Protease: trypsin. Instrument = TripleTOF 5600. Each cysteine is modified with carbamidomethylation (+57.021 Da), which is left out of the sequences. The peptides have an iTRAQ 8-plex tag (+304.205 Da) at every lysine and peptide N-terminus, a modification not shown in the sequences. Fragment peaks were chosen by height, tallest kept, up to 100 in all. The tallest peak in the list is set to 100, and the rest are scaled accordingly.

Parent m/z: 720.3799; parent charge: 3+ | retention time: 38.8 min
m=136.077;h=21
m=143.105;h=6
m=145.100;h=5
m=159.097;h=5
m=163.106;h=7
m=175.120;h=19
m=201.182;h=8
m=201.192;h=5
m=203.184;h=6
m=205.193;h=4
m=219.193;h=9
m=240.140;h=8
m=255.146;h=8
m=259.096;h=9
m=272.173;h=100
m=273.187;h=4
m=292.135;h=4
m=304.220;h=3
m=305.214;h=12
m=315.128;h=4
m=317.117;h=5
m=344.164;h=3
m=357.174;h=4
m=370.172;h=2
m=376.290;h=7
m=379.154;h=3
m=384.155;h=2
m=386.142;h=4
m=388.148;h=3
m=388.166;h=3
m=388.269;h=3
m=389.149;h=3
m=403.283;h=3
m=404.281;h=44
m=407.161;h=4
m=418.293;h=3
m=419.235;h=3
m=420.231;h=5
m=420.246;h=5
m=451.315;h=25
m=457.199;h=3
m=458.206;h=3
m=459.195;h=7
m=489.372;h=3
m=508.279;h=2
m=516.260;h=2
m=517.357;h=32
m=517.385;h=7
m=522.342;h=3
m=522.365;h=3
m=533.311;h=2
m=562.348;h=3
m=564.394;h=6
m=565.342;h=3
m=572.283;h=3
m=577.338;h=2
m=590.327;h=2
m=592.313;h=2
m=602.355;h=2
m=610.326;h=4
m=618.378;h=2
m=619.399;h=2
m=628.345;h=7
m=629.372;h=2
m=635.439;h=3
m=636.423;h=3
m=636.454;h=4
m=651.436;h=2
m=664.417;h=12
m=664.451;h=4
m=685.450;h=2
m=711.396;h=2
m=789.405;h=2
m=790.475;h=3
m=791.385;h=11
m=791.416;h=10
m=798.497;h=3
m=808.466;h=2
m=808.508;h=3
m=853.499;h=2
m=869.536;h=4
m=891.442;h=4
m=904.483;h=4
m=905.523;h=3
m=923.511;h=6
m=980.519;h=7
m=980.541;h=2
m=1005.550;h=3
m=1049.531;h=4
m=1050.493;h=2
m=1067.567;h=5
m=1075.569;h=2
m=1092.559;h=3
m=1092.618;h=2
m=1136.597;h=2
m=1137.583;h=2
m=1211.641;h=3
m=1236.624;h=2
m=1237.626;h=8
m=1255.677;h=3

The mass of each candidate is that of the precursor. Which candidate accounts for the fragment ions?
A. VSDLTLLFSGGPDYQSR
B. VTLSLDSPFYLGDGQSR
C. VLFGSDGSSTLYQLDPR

C

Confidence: secure
What each peak is: 136.077: imm. Y, 175.120: y1, 255.146: y2-NH3, 272.173: y2, 305.214: intact tag, 370.172: y3-NH3, 376.290: a1, 404.281: b1, 489.372: a2, 517.357: b2, 610.326: y5-H2O, 628.345: y5, 790.475: b5-H2O, 791.416: y6, 904.483: y7, 923.511: b6, 980.541: b7, 1005.550: y8, 1067.567: b8, 1092.559: y9, 1136.597: b9-H2O, 1236.624: y11, 1237.626: b10-H2O